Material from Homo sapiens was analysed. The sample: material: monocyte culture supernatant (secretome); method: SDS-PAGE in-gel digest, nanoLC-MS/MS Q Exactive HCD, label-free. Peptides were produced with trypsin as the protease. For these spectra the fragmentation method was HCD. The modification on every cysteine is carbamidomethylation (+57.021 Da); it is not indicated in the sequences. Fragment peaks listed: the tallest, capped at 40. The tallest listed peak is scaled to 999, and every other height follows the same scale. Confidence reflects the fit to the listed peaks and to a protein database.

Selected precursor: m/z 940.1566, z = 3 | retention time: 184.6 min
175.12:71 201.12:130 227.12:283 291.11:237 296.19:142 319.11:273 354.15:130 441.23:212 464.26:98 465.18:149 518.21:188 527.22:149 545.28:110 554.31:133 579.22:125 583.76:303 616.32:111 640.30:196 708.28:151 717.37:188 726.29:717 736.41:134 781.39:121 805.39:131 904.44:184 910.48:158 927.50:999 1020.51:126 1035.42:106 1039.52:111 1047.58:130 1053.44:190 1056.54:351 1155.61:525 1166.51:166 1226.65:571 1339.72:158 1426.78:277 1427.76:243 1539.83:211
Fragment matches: 545.28 y4, 616.32 y5, 717.37 y6, 927.50 y8, 464.26 y8(2+), 1056.54 y9, 1155.61 y10, 1226.65 y11, 1339.72 y12, 1426.78 y13, 1539.83 y14, 465.18 b3, 579.22 b4, 726.29 b5, 1053.44 b8, 1166.51 b9, 910.48 y8-NH3, 1039.52 y9-NH3, 319.11 b2-H2O, 708.28 b5-H2O, 1035.42 b8-H2O, 201.12 internal LS, 441.23 internal PTEL, 554.31 internal PTELL
Plausible peptides:
1) (ac)-M(ox)FQNFPTELLLSLAVEPLTANFHK (99%)
Modifications: acetylation on the N-terminus and oxidation on M1 | Calculated monoisotopic mass: 2817.4411 Da | Backbone bonds with an ion: 15 of 23 | From protein: Gamma-glutamyl hydrolase (GGH, Q92820) | Protein's organism: Homo sapiens | Neutral mass: 2817.448 Da